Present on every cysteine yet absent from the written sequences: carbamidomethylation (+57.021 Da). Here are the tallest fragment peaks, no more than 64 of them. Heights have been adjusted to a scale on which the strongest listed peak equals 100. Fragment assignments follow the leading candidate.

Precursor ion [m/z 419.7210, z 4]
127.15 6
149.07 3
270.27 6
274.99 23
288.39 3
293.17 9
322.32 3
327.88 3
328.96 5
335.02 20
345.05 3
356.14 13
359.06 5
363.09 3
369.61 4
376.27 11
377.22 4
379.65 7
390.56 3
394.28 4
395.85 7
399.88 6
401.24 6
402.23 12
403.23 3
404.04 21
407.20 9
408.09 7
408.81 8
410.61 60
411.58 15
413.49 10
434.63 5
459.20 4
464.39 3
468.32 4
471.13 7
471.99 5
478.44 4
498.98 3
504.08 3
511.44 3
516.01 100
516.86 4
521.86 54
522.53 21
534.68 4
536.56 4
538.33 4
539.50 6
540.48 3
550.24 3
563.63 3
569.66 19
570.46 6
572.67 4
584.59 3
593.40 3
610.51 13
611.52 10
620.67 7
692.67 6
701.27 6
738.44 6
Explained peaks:
m/z 274.99: y2 +QK
m/z 376.27: y3 +T
m/z 610.51: y5 +AY
m/z 521.86: y13^3
m/z 538.33: b4
m/z 410.61: b7^2 +GKP
m/z 516.01: y13-18^3 or y13-17^3
m/z 569.66: b10^2 or y10^2
m/z 377.22: y3+i
Best match: LWHTGKPVM(ox)AYTQK 0.98
Calculated monoisotopic mass: 1674.8552 Da
Mass error: -0.2 ppm
Share of listed intensity explained: 45%
Bond coverage: 6 of 13
Observed mass: 1674.855 Da

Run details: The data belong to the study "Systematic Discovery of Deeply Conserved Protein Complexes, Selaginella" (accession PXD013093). Organism of origin: Selaginella moellendorffii. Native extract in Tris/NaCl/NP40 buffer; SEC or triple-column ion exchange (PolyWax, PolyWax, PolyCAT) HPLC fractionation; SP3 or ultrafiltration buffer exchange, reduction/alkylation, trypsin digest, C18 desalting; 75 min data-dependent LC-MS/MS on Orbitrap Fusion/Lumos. Digested with trypsin. Instrument = Orbitrap Fusion Lumos. Fragment m/z values are accurate only to about 0.5.